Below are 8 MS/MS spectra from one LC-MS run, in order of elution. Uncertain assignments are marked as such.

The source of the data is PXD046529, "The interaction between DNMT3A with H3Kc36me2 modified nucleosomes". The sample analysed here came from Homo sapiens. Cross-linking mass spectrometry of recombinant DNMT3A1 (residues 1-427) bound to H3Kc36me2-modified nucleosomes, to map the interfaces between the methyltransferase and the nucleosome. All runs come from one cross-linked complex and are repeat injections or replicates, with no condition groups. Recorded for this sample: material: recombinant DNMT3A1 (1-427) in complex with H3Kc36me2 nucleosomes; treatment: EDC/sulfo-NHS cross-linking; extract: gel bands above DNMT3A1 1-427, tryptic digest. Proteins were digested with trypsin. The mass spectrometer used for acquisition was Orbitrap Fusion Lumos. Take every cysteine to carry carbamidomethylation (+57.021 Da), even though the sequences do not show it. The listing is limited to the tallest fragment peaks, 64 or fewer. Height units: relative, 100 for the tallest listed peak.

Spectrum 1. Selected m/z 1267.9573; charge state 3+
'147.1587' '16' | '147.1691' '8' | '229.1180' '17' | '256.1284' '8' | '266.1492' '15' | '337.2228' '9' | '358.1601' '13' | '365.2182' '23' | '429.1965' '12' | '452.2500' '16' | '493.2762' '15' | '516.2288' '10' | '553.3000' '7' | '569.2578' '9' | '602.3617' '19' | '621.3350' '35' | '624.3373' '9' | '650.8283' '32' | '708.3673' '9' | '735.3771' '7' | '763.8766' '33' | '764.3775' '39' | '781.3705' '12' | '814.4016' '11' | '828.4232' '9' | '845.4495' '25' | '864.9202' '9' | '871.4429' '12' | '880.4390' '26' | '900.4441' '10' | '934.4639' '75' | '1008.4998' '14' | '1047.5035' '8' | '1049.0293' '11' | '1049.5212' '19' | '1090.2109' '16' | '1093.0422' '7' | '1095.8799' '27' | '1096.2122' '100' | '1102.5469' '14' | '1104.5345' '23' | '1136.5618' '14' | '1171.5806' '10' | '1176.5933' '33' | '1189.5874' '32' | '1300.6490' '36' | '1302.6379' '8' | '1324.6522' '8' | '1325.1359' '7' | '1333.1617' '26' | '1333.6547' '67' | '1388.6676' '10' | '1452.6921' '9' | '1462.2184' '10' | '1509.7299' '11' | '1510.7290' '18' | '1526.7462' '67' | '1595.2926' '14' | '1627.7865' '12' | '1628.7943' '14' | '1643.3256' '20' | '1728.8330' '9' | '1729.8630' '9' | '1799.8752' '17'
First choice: VEEASPPAVQQPTDPASPTVATTPEPVGSDAGDK(+42.05)NATK
Estimated probability: 0.30
Annotation:
m/z 1333.6547: y27²⁺
m/z 764.3775: y15²⁺
m/z 621.3350: int PPAVQQ
m/z 880.4390: b9
m/z 365.2182: int PPAV
m/z 1049.5212: y21²⁺
m/z 1510.7290: y15-NH3
m/z 229.1180: b2
m/z 493.2762: int PPAVQ
m/z 266.1492: int PPA
m/z 1628.7943: y16
m/z 1136.5618: b11
m/z 1595.2926: y32²⁺
m/z 1008.4998: b10
m/z 358.1601: b3
m/z 429.1965: b4
m/z 781.3705: b8
m/z 1509.7299: y15-H2O
m/z 516.2288: b5
m/z 1388.6676: y28-H2O²⁺
m/z 1452.6921: y29-H2O²⁺
m/z 1729.8630: y17
m/z 569.2578: int PTDPAS
m/z 256.1284: int ASP
m/z 1324.6522: y27-H2O²⁺
m/z 1093.0422: y22²⁺
m/z 1325.1359: y27-NH3²⁺
m/z 553.3000: int PASPTV

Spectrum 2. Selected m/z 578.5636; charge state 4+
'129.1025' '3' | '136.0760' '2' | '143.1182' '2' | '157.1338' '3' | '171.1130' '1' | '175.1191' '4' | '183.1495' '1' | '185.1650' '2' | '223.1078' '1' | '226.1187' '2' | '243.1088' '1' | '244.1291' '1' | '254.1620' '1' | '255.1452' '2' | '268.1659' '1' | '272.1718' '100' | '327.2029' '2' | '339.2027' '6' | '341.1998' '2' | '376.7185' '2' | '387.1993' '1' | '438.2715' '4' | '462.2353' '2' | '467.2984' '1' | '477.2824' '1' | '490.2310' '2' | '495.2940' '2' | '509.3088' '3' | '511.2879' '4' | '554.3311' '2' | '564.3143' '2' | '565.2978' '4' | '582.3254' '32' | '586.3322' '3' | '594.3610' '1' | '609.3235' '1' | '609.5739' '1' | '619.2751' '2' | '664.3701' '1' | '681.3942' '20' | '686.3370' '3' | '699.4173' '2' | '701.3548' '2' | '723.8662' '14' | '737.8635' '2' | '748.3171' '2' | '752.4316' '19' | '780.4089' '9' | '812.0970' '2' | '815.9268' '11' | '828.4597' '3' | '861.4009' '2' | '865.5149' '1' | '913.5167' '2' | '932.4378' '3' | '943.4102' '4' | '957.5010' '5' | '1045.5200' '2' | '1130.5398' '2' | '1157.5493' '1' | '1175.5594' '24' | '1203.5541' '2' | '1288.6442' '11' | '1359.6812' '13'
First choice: DKPLGAVALKSYE(-18.01)EELAKDPR
Estimated probability: 0.45
Runners-up: DKPLGAVALKS(-18.01)YEEELAKDPR, probability 0.35
Positional isomers that this scan does not fully resolve.
Annotation under the best match:
m/z 272.1718: y2
m/z 582.3254: b6
m/z 681.3942: b7
m/z 752.4316: b8
m/z 723.8662: y12²⁺
m/z 815.9268: y14²⁺
m/z 780.4089: y13²⁺
m/z 339.2027: int PLGA
m/z 957.5010: y8
m/z 175.1191: y1
m/z 565.2978: b6-NH3
m/z 438.2715: int PLGAV
m/z 511.2879: b5
m/z 586.3322: y5
m/z 509.3088: int PLGAVA
m/z 828.4597: y7
m/z 341.1998: b7²⁺
m/z 490.2310: int KSYE(-18.01)
m/z 143.1182: int LG-CO
m/z 376.7185: b8²⁺
m/z 226.1187: b2-H2O
m/z 554.3311: a6
m/z 699.4173: y6
m/z 564.3143: b6-H2O
m/z 255.1452: y2-NH3
m/z 136.0760: Imm-Y
m/z 244.1291: b2
m/z 387.1993: y3
m/z 664.3701: b7-NH3
m/z 268.1659: int PLG
m/z 171.1130: int LG
m/z 865.5149: b9
m/z 254.1620: y2-H2O

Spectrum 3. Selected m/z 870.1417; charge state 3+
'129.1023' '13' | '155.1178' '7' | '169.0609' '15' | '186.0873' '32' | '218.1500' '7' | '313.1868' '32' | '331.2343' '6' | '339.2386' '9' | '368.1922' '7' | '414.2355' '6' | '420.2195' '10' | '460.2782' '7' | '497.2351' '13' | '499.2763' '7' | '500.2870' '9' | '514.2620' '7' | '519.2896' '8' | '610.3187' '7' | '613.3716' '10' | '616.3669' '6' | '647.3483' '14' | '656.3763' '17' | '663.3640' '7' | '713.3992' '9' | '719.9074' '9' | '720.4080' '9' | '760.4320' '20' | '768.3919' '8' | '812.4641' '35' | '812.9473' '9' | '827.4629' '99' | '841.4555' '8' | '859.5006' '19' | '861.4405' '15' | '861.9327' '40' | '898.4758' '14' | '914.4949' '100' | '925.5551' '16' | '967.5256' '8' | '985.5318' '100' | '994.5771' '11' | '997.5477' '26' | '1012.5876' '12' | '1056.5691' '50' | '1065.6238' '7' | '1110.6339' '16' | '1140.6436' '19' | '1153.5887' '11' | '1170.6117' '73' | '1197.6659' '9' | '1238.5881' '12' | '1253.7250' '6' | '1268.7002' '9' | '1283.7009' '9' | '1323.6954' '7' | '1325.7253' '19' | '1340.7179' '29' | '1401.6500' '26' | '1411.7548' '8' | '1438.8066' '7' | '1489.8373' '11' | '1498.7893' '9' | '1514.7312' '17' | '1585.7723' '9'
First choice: GQPSKPFVGVLSAGINAASPNK(+27.99)ELAK
Estimated probability: 0.90
Matched intensity: 70%
Annotation:
m/z 985.5318: y9
m/z 914.4949: y8
m/z 827.4629: y7
m/z 1170.6117: y11
m/z 1056.5691: y10
m/z 313.1868: int PSK
m/z 186.0873: b2
m/z 1340.7179: y13
m/z 997.5477: b10
m/z 1325.7253: b14
m/z 656.3763: int PSKPFV
m/z 1110.6339: b11
m/z 169.0609: b2-NH3
m/z 898.4758: b9
m/z 497.2351: int PNK(+27.99)E
m/z 129.1023: y1-H2O
m/z 1153.5887: y11-NH3
m/z 613.3716: int PFVGVL
m/z 1498.7893: y15
m/z 1283.7009: y12
m/z 500.2870: int PFVGV
m/z 720.4080: b15²⁺ 13C
m/z 1268.7002: b13
m/z 719.9074: b15²⁺
m/z 1197.6659: b12
m/z 841.4555: b8
m/z 1411.7548: y14
m/z 967.5256: y9-H2O
m/z 1438.8066: b15
m/z 368.1922: int PNK(+27.99)
m/z 1323.6954: y13-NH3
m/z 499.2763: b10²⁺
m/z 218.1500: y2
m/z 460.2782: y4
m/z 610.3187: int PNK(+27.99)EL
m/z 663.3640: b14²⁺
m/z 331.2343: y3
m/z 414.2355: y7²⁺
m/z 616.3669: y5

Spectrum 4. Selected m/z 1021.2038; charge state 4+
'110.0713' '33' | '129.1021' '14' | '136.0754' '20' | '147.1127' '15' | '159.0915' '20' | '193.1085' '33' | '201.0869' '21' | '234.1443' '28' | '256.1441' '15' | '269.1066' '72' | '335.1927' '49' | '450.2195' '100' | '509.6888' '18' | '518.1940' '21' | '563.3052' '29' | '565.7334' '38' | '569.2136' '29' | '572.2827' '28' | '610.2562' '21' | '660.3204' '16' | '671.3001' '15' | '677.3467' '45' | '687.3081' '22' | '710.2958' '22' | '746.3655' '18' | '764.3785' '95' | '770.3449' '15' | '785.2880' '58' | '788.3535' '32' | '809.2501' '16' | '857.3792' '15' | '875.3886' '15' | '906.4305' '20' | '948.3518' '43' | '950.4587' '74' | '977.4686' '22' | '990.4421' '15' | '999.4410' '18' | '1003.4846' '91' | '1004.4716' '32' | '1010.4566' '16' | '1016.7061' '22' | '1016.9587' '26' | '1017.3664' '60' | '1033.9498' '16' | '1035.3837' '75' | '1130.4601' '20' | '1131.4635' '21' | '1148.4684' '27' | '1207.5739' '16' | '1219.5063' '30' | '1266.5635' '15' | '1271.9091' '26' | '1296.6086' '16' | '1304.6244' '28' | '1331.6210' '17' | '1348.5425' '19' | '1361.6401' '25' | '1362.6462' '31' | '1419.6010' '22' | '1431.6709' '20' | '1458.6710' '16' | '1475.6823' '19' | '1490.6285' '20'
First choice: HMNADTDYSIAEAAFNKGETAMTINGPWAWSNIDTSK + an aluminium ion in place of three protons (+23.958 Da) (site open)
Estimated probability: 0.90
Annotation:
m/z 450.2195: y4
m/z 764.3785: y7
m/z 1003.4846: y9-H2O
m/z 1035.3837: b9
m/z 950.4587: y8
m/z 269.1066: b2
m/z 1017.3664: b9-H2O
m/z 785.2880: b7
m/z 335.1927: y3
m/z 677.3467: y6
m/z 948.3518: b8
m/z 565.7334: b10-H2O²⁺
m/z 110.0713: Imm-H
m/z 1004.4716: y9-NH3
m/z 1362.6462: y12 13C
m/z 1219.5063: b11
m/z 563.3052: y5
m/z 569.2136: b5
m/z 234.1443: y2
m/z 1304.6244: y11
m/z 1148.4684: b10
m/z 1271.9091: y35³⁺
m/z 1016.9587: precursor-H2O⁴⁺ 13C
m/z 1361.6401: y12
m/z 1016.7061: precursor-H2O⁴⁺
m/z 710.2958: b13²⁺
m/z 1131.4635: b21²⁺
m/z 610.2562: b11²⁺
m/z 201.0869: int AE
m/z 518.1940: b9²⁺
m/z 136.0754: Imm-Y
m/z 1490.6285: b14
m/z 1130.4601: b10-H2O
m/z 1475.6823: y13
m/z 1348.5425: b12
m/z 746.3655: y7-H2O
m/z 1207.5739: y10
m/z 660.3204: y6-NH3
m/z 1458.6710: y13-NH3
m/z 147.1127: y1
m/z 129.1021: y1-H2O

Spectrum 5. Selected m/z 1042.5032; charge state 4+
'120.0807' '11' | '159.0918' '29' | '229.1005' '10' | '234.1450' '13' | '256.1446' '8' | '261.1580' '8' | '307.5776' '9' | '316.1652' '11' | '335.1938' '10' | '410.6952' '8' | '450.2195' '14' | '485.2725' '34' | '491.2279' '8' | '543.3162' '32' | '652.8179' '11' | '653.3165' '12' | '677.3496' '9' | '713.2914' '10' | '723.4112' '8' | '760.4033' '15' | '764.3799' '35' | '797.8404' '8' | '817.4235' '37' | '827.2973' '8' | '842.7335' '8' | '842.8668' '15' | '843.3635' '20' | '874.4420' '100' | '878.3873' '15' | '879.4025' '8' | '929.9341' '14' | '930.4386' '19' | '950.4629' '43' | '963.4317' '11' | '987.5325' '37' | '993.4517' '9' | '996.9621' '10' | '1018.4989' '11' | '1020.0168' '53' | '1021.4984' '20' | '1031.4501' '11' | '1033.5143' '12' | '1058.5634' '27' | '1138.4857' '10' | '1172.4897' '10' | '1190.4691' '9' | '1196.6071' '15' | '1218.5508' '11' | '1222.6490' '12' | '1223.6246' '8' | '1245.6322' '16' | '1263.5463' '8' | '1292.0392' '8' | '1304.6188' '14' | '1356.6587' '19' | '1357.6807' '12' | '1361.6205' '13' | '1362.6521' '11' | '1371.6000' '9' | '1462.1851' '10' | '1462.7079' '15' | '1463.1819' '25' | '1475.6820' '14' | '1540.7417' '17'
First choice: not identified

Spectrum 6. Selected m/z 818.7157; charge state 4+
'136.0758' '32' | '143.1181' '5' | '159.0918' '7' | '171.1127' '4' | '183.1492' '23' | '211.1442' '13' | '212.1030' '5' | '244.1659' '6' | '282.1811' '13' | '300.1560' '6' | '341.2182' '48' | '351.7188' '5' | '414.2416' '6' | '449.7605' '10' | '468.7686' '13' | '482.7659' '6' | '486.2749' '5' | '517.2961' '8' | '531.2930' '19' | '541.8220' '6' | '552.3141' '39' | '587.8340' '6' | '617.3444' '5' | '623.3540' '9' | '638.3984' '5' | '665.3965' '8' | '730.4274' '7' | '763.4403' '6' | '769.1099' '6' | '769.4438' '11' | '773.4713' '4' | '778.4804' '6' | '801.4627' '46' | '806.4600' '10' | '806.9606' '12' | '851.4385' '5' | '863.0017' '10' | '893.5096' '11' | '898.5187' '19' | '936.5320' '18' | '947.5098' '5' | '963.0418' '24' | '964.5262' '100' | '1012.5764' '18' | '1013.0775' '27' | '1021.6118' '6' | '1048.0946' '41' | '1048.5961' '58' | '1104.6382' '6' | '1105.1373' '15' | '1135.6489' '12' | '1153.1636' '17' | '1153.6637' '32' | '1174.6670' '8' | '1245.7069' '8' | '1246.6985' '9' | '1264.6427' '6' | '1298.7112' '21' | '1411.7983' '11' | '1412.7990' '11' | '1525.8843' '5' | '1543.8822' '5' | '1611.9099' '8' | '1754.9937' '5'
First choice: YNGK(+42.01)LIAYPIAVEALSLIYNKDLLPNPPK isolated at M+2
Estimated probability: 0.90
Matched intensity: 63%
Annotation:
m/z 1048.5961: y19²⁺ 13C
m/z 341.2182: y3
m/z 1048.0946: y19²⁺
m/z 552.3141: y5
m/z 136.0758: Imm-Y
m/z 1153.6637: y21²⁺ 13C
m/z 1013.0775: y18²⁺ 13C
m/z 963.0418: y17²⁺
m/z 183.1492: int PI-CO
m/z 1298.7112: y11
m/z 898.5187: y16²⁺
m/z 1012.5764: y18²⁺
m/z 1153.1636: y21²⁺
m/z 1105.1373: y20²⁺ 13C
m/z 282.1811: int PIA
m/z 211.1442: int PI
m/z 1135.6489: y10
m/z 806.9606: y14²⁺ 13C
m/z 1412.7990: y12 13C
m/z 893.5096: y8
m/z 1411.7983: y12
m/z 769.4438: y21³⁺ 13C
m/z 863.0017: y15²⁺
m/z 806.4600: y14²⁺
m/z 1611.9099: y14
m/z 665.3965: y6
m/z 300.1560: int AVE
m/z 778.4804: y7
m/z 1104.6382: y20²⁺
m/z 769.1099: y21³⁺
m/z 244.1659: y2
m/z 1021.6118: y9
m/z 212.1030: int PN
m/z 143.1181: Imm-K(ac)
m/z 171.1127: y3²⁺

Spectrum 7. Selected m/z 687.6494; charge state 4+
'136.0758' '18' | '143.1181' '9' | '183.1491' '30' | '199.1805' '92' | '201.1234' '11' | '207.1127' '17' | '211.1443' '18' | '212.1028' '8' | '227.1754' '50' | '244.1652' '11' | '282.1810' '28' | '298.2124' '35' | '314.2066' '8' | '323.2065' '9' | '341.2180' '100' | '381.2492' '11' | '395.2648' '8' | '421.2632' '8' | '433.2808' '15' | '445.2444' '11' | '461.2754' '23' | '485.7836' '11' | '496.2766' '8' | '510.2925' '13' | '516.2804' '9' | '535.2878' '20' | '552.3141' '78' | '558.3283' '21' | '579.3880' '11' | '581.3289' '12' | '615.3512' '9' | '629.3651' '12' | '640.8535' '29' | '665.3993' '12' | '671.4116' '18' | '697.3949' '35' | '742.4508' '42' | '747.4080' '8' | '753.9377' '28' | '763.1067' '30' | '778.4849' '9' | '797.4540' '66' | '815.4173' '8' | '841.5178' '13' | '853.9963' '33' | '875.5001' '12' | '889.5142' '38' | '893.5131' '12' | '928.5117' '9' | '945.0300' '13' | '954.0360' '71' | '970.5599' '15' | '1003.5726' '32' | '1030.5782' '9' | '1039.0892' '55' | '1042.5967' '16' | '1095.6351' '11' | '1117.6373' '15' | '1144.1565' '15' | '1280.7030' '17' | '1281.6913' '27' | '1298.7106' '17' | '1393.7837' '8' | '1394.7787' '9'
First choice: no confident match

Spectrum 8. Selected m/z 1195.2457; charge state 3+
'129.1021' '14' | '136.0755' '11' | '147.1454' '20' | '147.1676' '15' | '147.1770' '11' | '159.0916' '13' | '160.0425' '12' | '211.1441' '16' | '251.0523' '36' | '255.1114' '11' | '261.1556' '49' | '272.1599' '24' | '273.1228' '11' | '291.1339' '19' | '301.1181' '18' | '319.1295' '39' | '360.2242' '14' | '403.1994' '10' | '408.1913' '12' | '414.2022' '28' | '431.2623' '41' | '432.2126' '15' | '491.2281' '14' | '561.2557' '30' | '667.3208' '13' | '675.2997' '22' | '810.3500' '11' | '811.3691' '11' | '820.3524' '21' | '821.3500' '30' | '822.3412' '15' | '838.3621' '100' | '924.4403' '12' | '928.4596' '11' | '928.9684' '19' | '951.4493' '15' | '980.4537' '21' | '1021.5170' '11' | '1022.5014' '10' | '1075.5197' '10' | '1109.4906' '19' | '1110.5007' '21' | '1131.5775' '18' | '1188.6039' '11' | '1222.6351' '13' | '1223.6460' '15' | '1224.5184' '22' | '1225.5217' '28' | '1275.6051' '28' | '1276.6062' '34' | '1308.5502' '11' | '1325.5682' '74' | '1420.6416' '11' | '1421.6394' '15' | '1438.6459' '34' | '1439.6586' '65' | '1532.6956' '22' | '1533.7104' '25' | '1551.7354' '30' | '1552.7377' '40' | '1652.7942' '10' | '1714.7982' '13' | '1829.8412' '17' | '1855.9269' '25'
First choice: SALMFNLQEPYFTWPLIAADGGYAFKYENGK(+42.01)
Estimated probability: 0.40
Annotation:
m/z 1276.6062: b11-H2O
m/z 1275.6051: y11
m/z 1533.7104: y14 13C
m/z 1855.9269: y17
m/z 272.1599: b3
m/z 1532.6956: y14
m/z 928.9684: y17²⁺ 13C
m/z 491.2281: y8-NH3²⁺
m/z 159.0916: Imm-W
m/z 928.4596: y17²⁺
m/z 1021.5170: y18²⁺
m/z 136.0755: Imm-Y
m/z 403.1994: b4